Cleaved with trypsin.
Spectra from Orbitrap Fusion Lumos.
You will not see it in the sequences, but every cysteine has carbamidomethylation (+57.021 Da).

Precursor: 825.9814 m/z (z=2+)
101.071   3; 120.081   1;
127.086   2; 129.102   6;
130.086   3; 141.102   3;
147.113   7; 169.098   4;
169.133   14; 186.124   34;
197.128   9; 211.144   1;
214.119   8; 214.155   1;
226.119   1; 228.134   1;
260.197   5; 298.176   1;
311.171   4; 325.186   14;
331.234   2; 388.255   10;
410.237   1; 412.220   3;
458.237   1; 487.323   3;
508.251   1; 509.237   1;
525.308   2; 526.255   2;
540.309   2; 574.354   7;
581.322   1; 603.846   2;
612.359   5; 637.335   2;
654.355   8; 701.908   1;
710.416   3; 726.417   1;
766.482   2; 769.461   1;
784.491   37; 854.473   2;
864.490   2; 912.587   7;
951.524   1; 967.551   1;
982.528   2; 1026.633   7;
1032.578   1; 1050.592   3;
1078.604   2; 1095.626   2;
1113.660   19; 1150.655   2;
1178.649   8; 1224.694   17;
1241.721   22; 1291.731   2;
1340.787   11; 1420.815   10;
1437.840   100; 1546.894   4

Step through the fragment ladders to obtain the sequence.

Converting the precursor at m/z 825.9814 (2+) to neutral mass gives 1649.948 Da.

The y ions, taken from the C-terminus, build up from water plus a proton (19.018):
y1 147.113: +128.095 = K
y2 260.197: +113.084 = L/I
y3 331.234: +71.037 = A
y4 388.255: +57.021 = G
y5 487.323: +99.068 = V
y6 574.354: +87.031 = S
y8 784.491: +210.137 = a mass that would fit L/I + P
y9 912.587: +128.096 = K
y10 1026.633: +114.046 = N
y11 1113.660: +87.027 = S
y12 1241.721: +128.061 = Q
y13 1340.787: +99.066 = V
y14 1437.840: +97.053 = P
Step from the last y ion to MH+: 213.12 = a mass that would fit G + R, or N + V

The b ions, taken from the N-terminus, build up from a proton (1.007):
b2 214.119: +213.112 = a mass that would fit G + R, or N + V
b3 311.171: +97.052 = P
b4 410.237: +99.066 = V

What the steps support is <gap 213.112>PVQSNK<gap 210.137>SVGALK; they leave the rest open. Read L as L or I.

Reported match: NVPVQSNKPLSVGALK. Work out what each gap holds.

The gap of 213.112 is NV, calculated 213.111.
The gap of 210.137 is PL, calculated 210.137.
The peptide's calculated mass is 1649.946 Da.

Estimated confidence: 99%
Annotated peaks: 101.071: immonium Q, 129.102: y1-H2O, 130.086: y1-NH3, 147.113: y1, 169.133: VP-CO internal, 186.124: a2, 197.128: VP internal, 211.144: PL internal, 214.119: b2, 228.134: VQ internal, 260.197: y2, 298.176: PLS internal, 311.171: b3, 325.186: PVQ internal, 331.234: y3, 388.255: y4, 410.237: b4, 412.220: PVQS internal, 458.237: QSNK internal, 487.323: y5, 574.354: y6, 612.359: y12-H2O(2+), 654.355: PVQSNK internal, 710.416: y14-H2O(2+), 766.482: y8-H2O, 784.491: y8, 912.587: y9, 1026.633: y10, 1113.660: y11, 1224.694: y12-NH3, 1241.721: y12, 1340.787: y13, 1420.815: y14-NH3, 1437.840: y14